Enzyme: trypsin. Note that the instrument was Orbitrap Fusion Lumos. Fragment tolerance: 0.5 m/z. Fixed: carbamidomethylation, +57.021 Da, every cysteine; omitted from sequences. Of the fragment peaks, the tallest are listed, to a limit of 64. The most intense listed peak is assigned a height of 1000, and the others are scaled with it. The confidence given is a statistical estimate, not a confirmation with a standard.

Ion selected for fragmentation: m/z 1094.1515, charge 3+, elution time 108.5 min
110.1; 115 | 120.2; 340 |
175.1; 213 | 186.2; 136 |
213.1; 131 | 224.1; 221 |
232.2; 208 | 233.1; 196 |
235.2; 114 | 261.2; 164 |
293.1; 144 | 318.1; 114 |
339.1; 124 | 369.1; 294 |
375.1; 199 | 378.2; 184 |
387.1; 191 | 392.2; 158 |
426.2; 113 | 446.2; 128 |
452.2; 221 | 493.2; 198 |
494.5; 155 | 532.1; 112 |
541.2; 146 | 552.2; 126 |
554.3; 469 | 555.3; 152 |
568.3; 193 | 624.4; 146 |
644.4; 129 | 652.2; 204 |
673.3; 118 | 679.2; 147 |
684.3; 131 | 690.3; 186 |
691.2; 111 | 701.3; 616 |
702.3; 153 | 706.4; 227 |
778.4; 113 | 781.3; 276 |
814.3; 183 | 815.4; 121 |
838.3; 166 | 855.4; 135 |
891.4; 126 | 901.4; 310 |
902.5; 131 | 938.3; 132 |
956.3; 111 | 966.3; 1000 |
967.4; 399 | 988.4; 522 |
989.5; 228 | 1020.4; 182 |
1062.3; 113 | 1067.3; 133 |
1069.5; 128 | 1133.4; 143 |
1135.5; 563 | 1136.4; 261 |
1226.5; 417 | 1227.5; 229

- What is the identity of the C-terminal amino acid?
  Arginine [R].

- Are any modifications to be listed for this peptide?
  Yes. Present: cyclisation to pyroglutamate on the N-terminus.

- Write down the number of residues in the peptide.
  The peptide has 28 residues.

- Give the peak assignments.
  - 175.1: y1 +R
- 232.2: y2 +G
- 369.1: y3 +H
- 554.3: y5 +GQ
- 701.3: y6 +F
- 814.3: y7 +I
- 901.4: y8 +S
- 988.4: y9 +S
- 1135.5: y10 +F
- 568.3: y10^2+
- 387.1: b3 +(pyro)-QFQ
- 652.2: b5 +QH
- 781.3: b6 +E
- 838.3: b7 +G
- 966.3: b8 +Q
- 532.1: b9^2+ +P
- 1226.5: b10 +Y
- 706.4: b12^2+ +NA
- 684.3: y6-NH3
- 110.1: H immonium
- 120.2: F immonium
- 555.3: y5 iso1
- 702.3: y6 iso1
- 815.4: y7 iso1
- 902.5: y8 iso1
- 967.4: b8 iso1
- 989.5: y9 iso1
- 1136.4: y10 iso1
- 1227.5: b10 iso1

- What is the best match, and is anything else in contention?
  (pyro)-QFQQHEGQPYNAEDFDDIFSSIFGQHGR
Confidence in the match: almost certain

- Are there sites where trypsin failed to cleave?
  Missed cleavages: none.